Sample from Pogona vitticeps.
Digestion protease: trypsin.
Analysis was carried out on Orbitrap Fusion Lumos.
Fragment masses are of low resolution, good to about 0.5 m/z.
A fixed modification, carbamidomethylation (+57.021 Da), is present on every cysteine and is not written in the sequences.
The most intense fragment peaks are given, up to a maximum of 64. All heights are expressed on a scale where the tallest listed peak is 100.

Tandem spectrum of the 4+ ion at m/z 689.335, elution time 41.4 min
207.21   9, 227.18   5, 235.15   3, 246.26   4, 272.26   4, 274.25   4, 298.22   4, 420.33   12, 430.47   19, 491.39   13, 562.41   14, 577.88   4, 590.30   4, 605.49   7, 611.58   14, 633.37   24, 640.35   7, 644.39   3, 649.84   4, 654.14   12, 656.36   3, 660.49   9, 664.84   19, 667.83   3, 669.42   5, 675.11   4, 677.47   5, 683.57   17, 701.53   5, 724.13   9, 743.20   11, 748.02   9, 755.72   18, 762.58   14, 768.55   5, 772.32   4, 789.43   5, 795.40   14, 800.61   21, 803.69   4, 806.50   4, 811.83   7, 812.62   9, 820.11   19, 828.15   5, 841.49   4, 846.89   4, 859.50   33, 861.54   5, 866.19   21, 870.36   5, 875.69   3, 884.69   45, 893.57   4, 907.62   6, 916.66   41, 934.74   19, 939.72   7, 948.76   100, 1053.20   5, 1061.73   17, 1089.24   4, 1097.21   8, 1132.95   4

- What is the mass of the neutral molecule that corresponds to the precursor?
  Evaluating 4 × (m/z − 1.00728) gives 2753.311 Da.

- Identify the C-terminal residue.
  R, arginine.

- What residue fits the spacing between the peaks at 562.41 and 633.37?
  They sit 70.96 apart, and that matches alanine (A) (residue mass 71.04).

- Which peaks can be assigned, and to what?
  420.33 (y4); 491.39 (y5 +A); 562.41 (y6 +A); 633.37 (y7 +A); 762.58 (y8 +E); 859.50 (y9 +P); 430.47 (y9(2+)); 934.74 (y17(2+)); 274.25 (b2 +SW); 820.11 (b14(2+)); 884.69 (b15(2+) +E); 948.76 (b16(2+) +Q); 1061.73 (b18(2+) +PE); 1097.21 (b19(2+) +A); 841.49 (y9-H2O); 755.72 (b13(2+) or b20(3+))

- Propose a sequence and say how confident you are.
  SWAAGREERQPLQEEQPEAAAGTSR
ID confidence: 99%

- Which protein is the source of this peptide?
  Neurosecretory protein VGF (VGF, A0A6J0TCD3), residues 208 to 232.